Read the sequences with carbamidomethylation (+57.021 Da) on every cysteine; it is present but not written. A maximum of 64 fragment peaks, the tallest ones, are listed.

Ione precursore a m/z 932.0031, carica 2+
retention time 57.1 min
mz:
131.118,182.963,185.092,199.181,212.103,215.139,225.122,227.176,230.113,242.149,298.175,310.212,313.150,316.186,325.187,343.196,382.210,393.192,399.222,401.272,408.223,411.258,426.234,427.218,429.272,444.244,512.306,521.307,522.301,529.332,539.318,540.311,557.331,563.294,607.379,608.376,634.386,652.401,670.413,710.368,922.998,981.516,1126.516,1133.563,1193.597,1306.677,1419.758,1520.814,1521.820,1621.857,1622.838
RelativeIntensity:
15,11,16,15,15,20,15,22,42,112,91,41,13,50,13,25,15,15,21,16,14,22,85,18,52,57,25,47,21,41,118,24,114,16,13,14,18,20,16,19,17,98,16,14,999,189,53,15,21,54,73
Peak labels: 393.192: y3 +MSR | 563.294: y5 +GI | 710.368: y6 +F | 981.516: y9 +SAI | 1193.597: y11 +PD | 1306.677: y12 +I | 1419.758: y13 +L | 1520.814: y14 +T | 1621.857: y15 +T | 242.149: b2 +IQ | 343.196: b3 +T | 444.244: b4 +T | 557.331: b5 +L | 670.413: b6 +I | 225.122: b2-NH3 | 325.187: b3-H2O | 426.234: b4-H2O | 427.218: b4-NH3 | 539.318: b5-H2O | 652.401: b6-H2O | 529.332: a5 | 922.998: precursor-H2O^2 | 199.181: int(LI-CO) | 212.103: int(QT-H2O) | 215.139: int(TL) | 227.176: int(LI) | 230.113: int(QT) | 298.175: int(TTL-H2O) | 316.186: int(TTL) | 429.272: int(TTLI) | 1521.820: y14 13C
Call: IQTTLIPDSAIFGIMSR
Probability: 0.99
Modified residues: none
Formula: C83H139N21O25S
Calculated monoisotopic mass: 1861.9972 Da
Explained intensity: 84%
Cleavages seen: 9 of 16
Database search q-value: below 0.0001
Source protein: Translation initiation factor eIF2B subunit beta (NEZAVI_LOCUS10093, A0A9P0HG34)
Protein's organism: Nezara viridula

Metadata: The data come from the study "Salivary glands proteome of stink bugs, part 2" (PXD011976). The sample was prepared from Nezara viridula. Proteolytic enzyme: trypsin. Instrument used: Q Exactive Plus.